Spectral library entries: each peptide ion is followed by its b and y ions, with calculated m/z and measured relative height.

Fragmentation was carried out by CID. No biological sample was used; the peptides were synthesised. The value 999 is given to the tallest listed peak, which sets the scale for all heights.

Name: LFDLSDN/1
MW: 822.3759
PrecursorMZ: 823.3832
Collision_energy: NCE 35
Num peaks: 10
248.088 30 y2
261.160 60 b2
335.120 80 y3
376.187 689 b3
448.204 190 y4
489.271 460 b4
563.231 340 y5
576.303 430 b5
691.330 999 b6
710.299 50 y6

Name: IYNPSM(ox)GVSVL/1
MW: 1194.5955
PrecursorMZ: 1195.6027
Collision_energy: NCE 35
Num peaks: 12
488.250 180 b4
575.282 30 b5
621.328 30 y6
708.360 20 y7
722.318 110 b6
779.339 40 b7
805.412 579 y8
878.408 699 b8
919.455 250 y9
965.440 170 b9
1064.508 999 b10
1082.519 10 y10

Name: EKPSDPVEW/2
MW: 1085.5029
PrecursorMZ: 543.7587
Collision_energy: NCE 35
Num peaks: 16
205.097 736 y1
258.145 26 b2
327.658 13 b6++
334.140 342 y2
355.198 53 b3
433.208 53 y3
442.230 223 b4
479.237 26 y8++
530.261 855 y4
557.257 263 b5
645.288 92 y5
654.309 13 b6
732.320 13 y6
753.378 315 b7
829.373 999 y7
882.420 855 b8

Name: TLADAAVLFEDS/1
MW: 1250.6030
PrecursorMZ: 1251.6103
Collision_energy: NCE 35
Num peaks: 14
497.188 30 y4
543.277 40 b6
610.272 40 y5
642.346 250 b7
709.340 90 y6
755.430 430 b8
780.377 70 y7
851.415 20 y8
902.498 539 b9
966.441 30 y9
1031.541 639 b10
1037.479 70 y10
1146.568 999 b11
1150.563 10 y11

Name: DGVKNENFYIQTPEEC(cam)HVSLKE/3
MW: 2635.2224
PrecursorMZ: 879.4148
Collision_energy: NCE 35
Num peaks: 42
276.155 64 y2
389.239 32 y3
452.712 64 b8++
476.271 209 y4
501.240 16 y8++
514.262 32 b5
534.243 97 b9++
575.340 97 y5
590.785 97 b10++
614.287 532 y10++
643.305 48 b6
654.815 48 b11++
664.811 258 y11++
705.338 258 b12++
712.399 81 y6
728.840 81 y12++
753.865 32 b13++
757.348 64 b7
785.383 113 y13++
818.386 48 b14++
866.914 81 y14++
872.429 32 y7
904.416 274 b8
940.448 48 y15++
962.923 32 b16++
997.470 64 y16++
1001.472 81 y8
1031.452 145 b17++
1061.991 64 y17++
1067.479 419 b9
1080.986 290 b18++
1119.013 242 y18++
1124.502 129 b19++
1130.515 48 y9
1180.563 354 b10
1183.060 161 y19++
1227.567 999 y10
1308.622 97 b11
1328.615 274 y11
1409.670 129 b12
1456.674 81 y12
1569.758 32 y13

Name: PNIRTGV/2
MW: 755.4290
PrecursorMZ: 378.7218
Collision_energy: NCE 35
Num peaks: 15
118.086 40 y1
175.108 40 y2
212.103 569 b2
241.148 20 b4++
276.155 70 y3
291.672 50 b5++
320.182 90 b6++
325.187 120 b3
330.195 70 y6++
432.257 400 y4
481.288 110 b4
545.341 999 y5
582.336 30 b5
639.357 110 b6
659.383 749 y6

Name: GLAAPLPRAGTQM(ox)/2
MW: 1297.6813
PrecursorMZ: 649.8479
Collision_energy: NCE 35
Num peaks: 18
242.150 130 b3
313.187 190 b4
388.690 160 y7++
410.240 30 b5
445.232 20 y8++
452.181 20 y4
493.758 639 y9++
503.296 10 b11++
523.218 430 y5
529.277 400 y10++
564.795 160 y11++
620.377 40 b7
621.337 50 y12++
679.319 20 y6
776.478 759 b8
889.456 70 y8
986.509 999 y9
1057.546 40 y10

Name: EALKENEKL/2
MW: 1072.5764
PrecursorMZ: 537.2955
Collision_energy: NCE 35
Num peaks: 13
260.197 77 y2
389.239 77 y3
407.701 77 b7++
437.256 154 y7++
442.266 77 b4
471.748 999 b8++
472.774 461 y8++
503.282 230 y4
632.325 154 y5
760.420 154 y6
814.394 307 b7
873.504 154 y7
942.489 77 b8

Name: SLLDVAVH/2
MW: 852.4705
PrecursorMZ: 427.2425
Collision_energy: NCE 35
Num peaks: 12
156.077 40 y1
201.123 390 b2
255.145 30 y2
314.207 150 b3
326.182 90 y3
327.184 110 y6++
383.727 20 y7++
528.303 50 b5
540.278 340 y5
599.340 20 b6
653.362 999 y6
698.408 10 b7

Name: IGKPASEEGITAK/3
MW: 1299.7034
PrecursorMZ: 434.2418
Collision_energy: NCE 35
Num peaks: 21
147.113 30 y1
171.113 30 b2
277.668 10 b6++
299.208 20 b3
309.676 20 y6++
319.198 90 y3
342.190 150 b7++
406.711 420 b8++
417.714 20 y8++
467.298 40 b5
489.303 180 y5
491.764 20 b10++
501.759 50 y10++
554.330 60 b6
565.806 70 y11++
577.806 70 b12++
594.317 999 y12++
618.346 100 y6
683.372 90 b7
812.415 10 b8
1002.510 20 y10

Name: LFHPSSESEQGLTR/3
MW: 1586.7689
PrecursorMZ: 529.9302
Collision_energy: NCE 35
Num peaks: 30
175.119 30 y1
261.160 20 b2
276.167 150 y2
287.669 130 y5++
352.190 40 y6++
389.251 160 y3
395.706 140 y7++
398.219 120 b3
399.693 170 b7++
443.209 180 b8++
446.272 999 y4
460.228 10 y8++
495.271 30 b4
503.744 20 y9++
507.730 589 b9++
571.759 609 b10++
574.331 599 y5
582.303 40 b5
595.786 110 y11++
600.270 200 b11++
656.812 210 b12++
664.315 30 y12++
669.336 60 b6
703.373 50 y6
707.336 100 b13++
737.850 80 y13++
790.405 50 y7
798.378 200 b7
885.410 100 b8
1014.453 120 b9

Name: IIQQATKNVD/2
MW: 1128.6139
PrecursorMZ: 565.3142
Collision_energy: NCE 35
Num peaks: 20
227.175 34 b2
233.113 68 y2
347.156 34 y3
355.234 68 b3
392.240 34 b7++
449.261 542 b8++
452.230 169 y8++
475.251 102 y4
483.293 34 b4
498.795 999 b9++
508.772 68 y9++
554.330 85 b5
576.299 85 y5
647.336 68 y6
655.377 68 b6
775.394 85 y7
783.472 186 b7
897.515 542 b8
903.453 68 y8
996.584 51 b9

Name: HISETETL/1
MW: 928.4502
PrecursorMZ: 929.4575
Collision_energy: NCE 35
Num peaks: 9
338.182 70 b3
463.240 80 y4
467.225 170 b4
568.273 170 b5
592.282 30 y5
679.314 440 y6
697.315 959 b6
792.399 80 y7
798.363 999 b7